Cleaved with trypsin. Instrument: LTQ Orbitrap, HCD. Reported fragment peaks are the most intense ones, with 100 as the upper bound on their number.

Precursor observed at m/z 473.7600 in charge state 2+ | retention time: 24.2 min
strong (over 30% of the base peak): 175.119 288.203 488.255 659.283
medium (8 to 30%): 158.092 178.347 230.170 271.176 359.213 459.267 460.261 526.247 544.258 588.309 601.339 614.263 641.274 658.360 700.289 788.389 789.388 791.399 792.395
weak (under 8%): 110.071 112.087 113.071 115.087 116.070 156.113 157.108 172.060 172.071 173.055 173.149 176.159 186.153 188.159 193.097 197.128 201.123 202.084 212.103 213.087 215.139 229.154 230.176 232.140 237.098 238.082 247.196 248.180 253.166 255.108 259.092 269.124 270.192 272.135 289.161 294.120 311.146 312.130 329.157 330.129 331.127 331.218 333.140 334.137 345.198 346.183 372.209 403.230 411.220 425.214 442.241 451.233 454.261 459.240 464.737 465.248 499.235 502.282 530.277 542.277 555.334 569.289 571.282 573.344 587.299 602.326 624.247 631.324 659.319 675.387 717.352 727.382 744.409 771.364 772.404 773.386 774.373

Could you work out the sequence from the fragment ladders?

The 2+ precursor ion, m/z 473.7600, has neutral mass 945.505 Da.

y series, C-terminal end first, starting from the mass of water plus a proton (19.018):
y1 175.119: +156.101 = R
y2 232.140: +57.021 = G
y3 289.161: +57.021 = G
y4 346.183: +57.022 = G
y5 459.267: +113.084 = L/I
y6 588.309: +129.042 = E
Final y -> MH+: 358.20 = E with the terminal +229.16

b-ion ladder, read starting at the N-terminus, from a single proton (1.007):
b1 359.213: +358.206 = E with the terminal +229.16
b2 488.255: +129.042 = E
b3 601.339: +113.084 = L/I
b4 658.360: +57.021 = G
b 772.404: +114.044 = perhaps N, or G + G
Spacing between the final b ion and MH+ minus water: 156.10 = R

Peptide matched to the spectrum: [TMT6plex]-EELGGGR, computed mass 945.508 Da. Caveat: nothing in these steps tells L from I.

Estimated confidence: 99%
Assignments:
y1+ 175.12
y2+ 232.14
y3+ 289.16
y4+ 346.18
y5+ 459.27
y6+ 588.31
b1+ 359.21
b2+ 488.26
b3+ 601.34
b4+ 658.36
b6+ 772.40
y1-H2O+ 157.11
y1-NH3+ 158.09
y3-NH3+ 272.14
y4-NH3+ 329.16
y5-NH3+ 442.24
y6-NH3+ 571.28
a1+ 331.22
a2+ 460.26
a3+ 573.34
a6+ 744.41
parent-NH3++ 465.25
internal GGG 172.07
Imm-R-NH3 112.09
tag ion 230.17